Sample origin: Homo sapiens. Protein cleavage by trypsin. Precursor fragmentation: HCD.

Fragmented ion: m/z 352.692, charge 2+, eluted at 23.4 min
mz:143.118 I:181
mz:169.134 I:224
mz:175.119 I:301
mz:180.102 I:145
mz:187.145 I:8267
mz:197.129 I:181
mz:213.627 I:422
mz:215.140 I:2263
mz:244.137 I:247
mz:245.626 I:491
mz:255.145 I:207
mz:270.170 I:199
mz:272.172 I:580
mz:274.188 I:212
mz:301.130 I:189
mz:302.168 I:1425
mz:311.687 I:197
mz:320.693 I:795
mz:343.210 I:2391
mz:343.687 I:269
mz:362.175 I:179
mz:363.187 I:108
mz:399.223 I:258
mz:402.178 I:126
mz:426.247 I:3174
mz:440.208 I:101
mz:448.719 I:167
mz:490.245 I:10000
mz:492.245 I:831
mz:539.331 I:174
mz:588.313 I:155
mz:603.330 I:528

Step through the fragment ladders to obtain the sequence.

The precursor ion at m/z 352.692 carries charge 2+, so its neutral mass is 703.369 Da.

From the C-terminus, the y series, with water plus one proton (19.018) as its origin:
y1 175.119: +156.101 = R
y2 272.172: +97.053 = P
y3 343.210: +71.038 = A
y4 490.245: +147.035 = M(+15.99)
y5 603.330: +113.085 = L/I
From the last y ion up to MH+: 101.05 = T

Here is the b series, read from the N-terminus and starting from a proton (1.007):
b2 215.140: +214.133 = a gap (could be L/I + T, in either order)
b3 362.175: +147.035 = M(+15.99)
From the final b ion to the whole peptide (MH+ minus water): 324.19 = unidentified residues

TLM[+15.9949]APR is the matched peptide, and its calculated mass is 703.369 Da. Telling L from I takes more than these masses.

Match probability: 99%
Annotation: 490.245 -> y4, 187.145 -> a2, 426.247 -> y4-CH4SO, 343.210 -> y3, 215.140 -> b2, 302.168 -> y5++, 320.693 -> prec-CH4SO++, 272.172 -> y2, 603.330 -> y5, 245.626 -> y4++, 213.627 -> y4-CH4SO++, 175.119 -> y1, 343.687 -> prec-H2O++, 255.145 -> y2-NH3, 270.170 -> y5-CH4SO++, 197.129 -> b2-H2O, 362.175 -> b3, 539.331 -> y5-CH4SO